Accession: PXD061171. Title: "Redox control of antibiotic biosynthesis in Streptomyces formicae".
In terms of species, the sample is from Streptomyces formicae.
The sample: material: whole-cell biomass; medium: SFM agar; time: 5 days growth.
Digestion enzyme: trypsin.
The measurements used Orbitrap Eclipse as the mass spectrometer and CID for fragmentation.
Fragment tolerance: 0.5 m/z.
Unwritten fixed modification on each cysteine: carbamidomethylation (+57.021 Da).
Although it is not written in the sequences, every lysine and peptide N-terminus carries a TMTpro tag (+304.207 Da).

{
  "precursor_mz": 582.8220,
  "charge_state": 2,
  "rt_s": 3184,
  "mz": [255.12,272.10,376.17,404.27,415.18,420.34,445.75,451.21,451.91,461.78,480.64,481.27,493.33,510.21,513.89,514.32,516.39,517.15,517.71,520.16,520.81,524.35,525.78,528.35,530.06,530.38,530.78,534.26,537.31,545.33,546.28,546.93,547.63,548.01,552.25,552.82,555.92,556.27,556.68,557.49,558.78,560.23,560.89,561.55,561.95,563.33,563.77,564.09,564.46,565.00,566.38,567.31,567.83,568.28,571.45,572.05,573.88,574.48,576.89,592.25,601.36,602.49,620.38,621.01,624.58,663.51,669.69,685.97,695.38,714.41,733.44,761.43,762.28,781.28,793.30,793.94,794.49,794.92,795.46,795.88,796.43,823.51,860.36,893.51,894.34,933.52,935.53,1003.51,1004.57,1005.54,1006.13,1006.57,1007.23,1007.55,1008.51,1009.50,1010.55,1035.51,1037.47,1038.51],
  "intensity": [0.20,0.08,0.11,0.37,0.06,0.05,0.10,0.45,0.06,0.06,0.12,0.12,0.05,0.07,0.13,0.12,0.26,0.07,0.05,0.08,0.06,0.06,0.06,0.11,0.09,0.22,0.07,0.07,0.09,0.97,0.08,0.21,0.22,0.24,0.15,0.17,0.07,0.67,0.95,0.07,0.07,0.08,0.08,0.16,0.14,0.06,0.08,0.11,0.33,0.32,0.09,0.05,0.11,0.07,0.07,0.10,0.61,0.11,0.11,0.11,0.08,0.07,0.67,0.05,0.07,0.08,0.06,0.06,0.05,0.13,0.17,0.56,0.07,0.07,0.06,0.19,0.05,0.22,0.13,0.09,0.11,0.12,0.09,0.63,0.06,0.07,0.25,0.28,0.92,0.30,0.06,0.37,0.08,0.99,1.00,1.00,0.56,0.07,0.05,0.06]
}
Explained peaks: 272.10 y2 +PR; 545.33 y4 +LC; 761.43 y6 +SE; 404.27 b1 +V; 620.38 b3 +SE; 733.44 b4 +L; 893.51 b5 +C; 415.18 y3-NH3; 573.88 p-H2O 2+; 546.28 y4 M+1; 762.28 y6 M+1; 894.34 b5 M+1
Best candidate: VSELCPR - likely